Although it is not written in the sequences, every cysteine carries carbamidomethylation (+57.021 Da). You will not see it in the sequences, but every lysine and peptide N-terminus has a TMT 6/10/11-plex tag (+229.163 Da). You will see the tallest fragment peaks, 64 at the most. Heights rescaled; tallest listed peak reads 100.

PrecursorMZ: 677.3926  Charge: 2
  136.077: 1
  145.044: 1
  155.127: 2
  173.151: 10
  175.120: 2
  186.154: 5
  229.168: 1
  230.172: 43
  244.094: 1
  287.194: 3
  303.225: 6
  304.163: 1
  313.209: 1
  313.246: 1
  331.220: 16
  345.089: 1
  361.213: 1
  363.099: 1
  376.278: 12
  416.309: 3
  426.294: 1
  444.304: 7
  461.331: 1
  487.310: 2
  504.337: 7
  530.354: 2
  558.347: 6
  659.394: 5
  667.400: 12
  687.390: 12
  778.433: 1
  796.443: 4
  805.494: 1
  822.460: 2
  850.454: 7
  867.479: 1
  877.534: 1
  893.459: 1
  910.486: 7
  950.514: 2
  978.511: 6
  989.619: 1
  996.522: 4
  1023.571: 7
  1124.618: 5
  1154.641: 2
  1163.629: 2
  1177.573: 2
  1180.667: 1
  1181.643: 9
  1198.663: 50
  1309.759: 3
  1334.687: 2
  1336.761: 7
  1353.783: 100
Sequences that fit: {"TLNEYQK": "99%"}
Formula: C55[13C]8H102N12[15N]2O18
Monoisotopic mass: 1352.7706 Da
Error: +0.1 ppm
Intensity explained: 69%
Cleavages seen: 6 of 6
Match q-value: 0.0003
Species: Cupriavidus necator
Observed mass: 1352.771 Da
Explained peaks:
| m/z | ion |
|---|---|
| 136.077 | Imm-Y |
| 230.172 | cleaved tag |
| 303.225 | a1 |
| 331.220 | b1 |
| 376.278 | y1 |
| 416.309 | a2 |
| 426.294 | b2-H2O |
| 444.304 | b2 |
| 487.310 | y2-NH3 |
| 504.337 | y2 |
| 530.354 | a3 |
| 558.347 | b3 |
| 659.394 | a4 |
| 667.400 | y3 |
| 687.390 | b4 |
| 778.433 | y4-H2O |
| 796.443 | y4 |
| 822.460 | a5 |
| 850.454 | b5 |
| 893.459 | y5-NH3 |
| 910.486 | y5 |
| 950.514 | a6 |
| 978.511 | b6 |
| 1023.571 | y6 |
| 1353.783 | parent |

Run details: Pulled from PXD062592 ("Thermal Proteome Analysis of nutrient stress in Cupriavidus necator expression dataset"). This sample is of Cupriavidus necator H16 origin. Conditions of this sample: strain: H16; material: cells. Digest: trypsin. The mass spectrometer was Q Exactive. Fragment m/z values are singly charged equivalents where a charge could be assigned, and as recorded otherwise.